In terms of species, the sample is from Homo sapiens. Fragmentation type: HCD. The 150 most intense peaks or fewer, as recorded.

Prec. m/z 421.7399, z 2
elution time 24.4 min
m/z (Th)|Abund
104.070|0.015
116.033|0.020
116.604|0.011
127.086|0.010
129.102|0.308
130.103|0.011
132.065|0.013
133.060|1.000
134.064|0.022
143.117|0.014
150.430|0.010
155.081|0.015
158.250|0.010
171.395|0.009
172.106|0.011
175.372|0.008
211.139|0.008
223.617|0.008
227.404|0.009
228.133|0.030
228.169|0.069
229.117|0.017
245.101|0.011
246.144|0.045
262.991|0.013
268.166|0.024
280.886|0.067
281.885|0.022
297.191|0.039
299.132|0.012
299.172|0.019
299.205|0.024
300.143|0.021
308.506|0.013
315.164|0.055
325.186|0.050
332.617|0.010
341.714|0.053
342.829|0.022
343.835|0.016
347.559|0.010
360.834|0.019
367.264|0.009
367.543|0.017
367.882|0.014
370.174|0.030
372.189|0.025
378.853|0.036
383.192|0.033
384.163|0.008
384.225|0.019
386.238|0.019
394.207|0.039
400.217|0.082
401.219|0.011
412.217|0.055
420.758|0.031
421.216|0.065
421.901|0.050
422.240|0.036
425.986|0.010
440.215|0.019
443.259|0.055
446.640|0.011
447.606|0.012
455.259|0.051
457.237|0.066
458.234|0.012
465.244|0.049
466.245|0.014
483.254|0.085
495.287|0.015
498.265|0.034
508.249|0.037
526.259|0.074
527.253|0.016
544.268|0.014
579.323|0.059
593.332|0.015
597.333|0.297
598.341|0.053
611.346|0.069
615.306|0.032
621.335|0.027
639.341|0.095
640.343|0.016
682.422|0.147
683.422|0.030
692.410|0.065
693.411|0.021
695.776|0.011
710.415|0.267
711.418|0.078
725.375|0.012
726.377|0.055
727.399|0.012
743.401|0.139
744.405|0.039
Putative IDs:
1. VKASGPGLN (99%)
Theoretical neutral mass: 841.4658 Da; Error: -0.6 ppm; Backbone bonds with an ion: 7 of 8; From protein: Filamin-A (FLNA, P21333); Location: 1548-1556
Fragment ions:
116.033	y1-NH3
127.086	int(GP-CO)
133.060	y1
134.064	y1 M+1
155.081	int(GP)
228.133	y2-H2O
228.169	b2
229.117	y2-NH3
246.144	y2
268.166	int(PGL)
299.132	int(SGPG)
299.172	b7 2+
299.205	b3
325.186	int(GPGL)
383.192	y4-NH3
386.238	b4
400.217	y4
401.219	y4 M+1
440.215	y5-NH3
443.259	b5
457.237	y5
526.259	y6-H2O
544.268	y6
579.323	b7-H2O
597.333	b7
598.341	b7 M+1
615.306	y7
682.422	a8
683.422	a8 M+1
692.410	b8-H2O
693.411	b8-H2O M+1
710.415	b8
711.418	b8 M+1
726.377	y8-NH3
743.401	y8
744.405	y8 M+1